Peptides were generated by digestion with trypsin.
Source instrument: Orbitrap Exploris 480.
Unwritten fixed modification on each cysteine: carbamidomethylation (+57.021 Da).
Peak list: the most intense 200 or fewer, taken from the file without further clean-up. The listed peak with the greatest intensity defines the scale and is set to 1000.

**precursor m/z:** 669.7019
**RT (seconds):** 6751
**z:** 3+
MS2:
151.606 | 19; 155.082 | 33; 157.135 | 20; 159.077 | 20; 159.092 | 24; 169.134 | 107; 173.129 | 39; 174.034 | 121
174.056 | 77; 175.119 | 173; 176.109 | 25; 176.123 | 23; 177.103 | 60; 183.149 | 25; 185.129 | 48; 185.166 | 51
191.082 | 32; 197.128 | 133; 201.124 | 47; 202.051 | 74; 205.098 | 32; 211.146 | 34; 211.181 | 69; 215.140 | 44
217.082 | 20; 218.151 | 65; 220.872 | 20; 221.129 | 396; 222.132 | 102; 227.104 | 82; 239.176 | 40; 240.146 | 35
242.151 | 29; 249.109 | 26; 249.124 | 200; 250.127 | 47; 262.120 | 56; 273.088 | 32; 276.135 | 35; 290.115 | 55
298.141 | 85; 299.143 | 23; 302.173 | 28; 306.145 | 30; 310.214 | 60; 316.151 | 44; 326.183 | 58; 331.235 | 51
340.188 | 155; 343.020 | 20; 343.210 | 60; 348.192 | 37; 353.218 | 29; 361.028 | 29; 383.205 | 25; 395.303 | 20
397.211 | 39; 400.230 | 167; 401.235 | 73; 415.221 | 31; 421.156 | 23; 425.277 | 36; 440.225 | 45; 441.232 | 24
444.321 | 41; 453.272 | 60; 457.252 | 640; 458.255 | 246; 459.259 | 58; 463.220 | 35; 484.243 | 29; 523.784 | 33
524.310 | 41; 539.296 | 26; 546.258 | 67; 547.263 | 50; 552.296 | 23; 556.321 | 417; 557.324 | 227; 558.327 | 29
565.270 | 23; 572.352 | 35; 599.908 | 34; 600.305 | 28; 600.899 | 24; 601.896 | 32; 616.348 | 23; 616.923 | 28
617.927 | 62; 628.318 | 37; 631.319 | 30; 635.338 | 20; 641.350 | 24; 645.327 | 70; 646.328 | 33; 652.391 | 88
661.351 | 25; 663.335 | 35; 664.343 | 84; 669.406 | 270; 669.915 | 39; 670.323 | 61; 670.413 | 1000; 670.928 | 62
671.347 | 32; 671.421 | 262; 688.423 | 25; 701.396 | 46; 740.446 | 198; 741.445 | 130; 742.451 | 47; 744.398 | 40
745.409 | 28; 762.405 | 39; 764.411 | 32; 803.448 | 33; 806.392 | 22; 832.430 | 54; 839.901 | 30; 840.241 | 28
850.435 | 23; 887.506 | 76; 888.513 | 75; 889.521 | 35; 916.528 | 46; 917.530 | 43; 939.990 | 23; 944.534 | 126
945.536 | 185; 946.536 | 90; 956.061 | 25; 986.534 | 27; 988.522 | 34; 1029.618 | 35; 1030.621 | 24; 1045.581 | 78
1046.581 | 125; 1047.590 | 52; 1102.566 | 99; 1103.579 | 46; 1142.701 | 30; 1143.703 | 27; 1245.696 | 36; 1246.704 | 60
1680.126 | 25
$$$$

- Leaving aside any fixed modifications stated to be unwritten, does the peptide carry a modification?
  No, none to report.

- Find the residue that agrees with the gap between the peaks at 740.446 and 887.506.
  The separation is 147.060, consistent with phenylalanine (F) at residue mass 147.068.

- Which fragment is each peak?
  175.119 y_1, 343.210 y_3, 400.230 y_4, 457.252 y_5, 556.321 y_6, 740.446 y_8, 887.506 y_9, 944.534 y_10, 1045.581 y_11, 1245.696 y_13, 249.124 b_2, 348.192 b_3, 463.220 b_4, 663.335 b_6, 762.405 b_7, 326.183 y_3-NH3, 383.205 y_4-NH3, 440.225 y_5-NH3, 539.296 y_6-NH3, 546.258 b_5-H2O, 645.327 b_6-H2O, 744.398 b_7-H2O, 221.129 a_2, 635.338 a_6, 155.082 int GP, 157.135 int AL-CO, 159.077 int TG, 173.129 int TV-CO, 177.103 int GF-CO, 185.129 int AL, 197.128 int LT-H2O, 201.124 int TV, 205.098 int GF, 215.140 int LT, 217.082 int DT, 276.135 int GFA, 298.141 int VDT-H2O, 302.173 int SLT, 306.145 int TGF, 316.151 int VDT, 415.221 int VDTV, 176.123 y_1 13C, 222.132 a_2 13C, 250.127 b_2 13C, 299.143 int VDT-H2O 13C, 401.235 y_4 13C, 441.232 y_5-NH3 13C, 458.255 y_5 13C, 459.259 y_5 13C2, 547.263 b_5-H2O 13C, 557.324 y_6 13C, 558.327 y_6 13C2, 646.328 b_6-H2O 13C, 741.445 y_8 13C, 742.451 y_8 13C2, 888.513 y_9 13C, 889.521 y_9 13C2

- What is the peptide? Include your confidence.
  1) TFVDTVVSLTGFALVGGPAR - 0.99

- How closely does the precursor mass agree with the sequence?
  The calculated m/z equals 669.7018; accordingly, the error equals +0.1 ppm.

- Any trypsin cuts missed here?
  Missed sites: 0.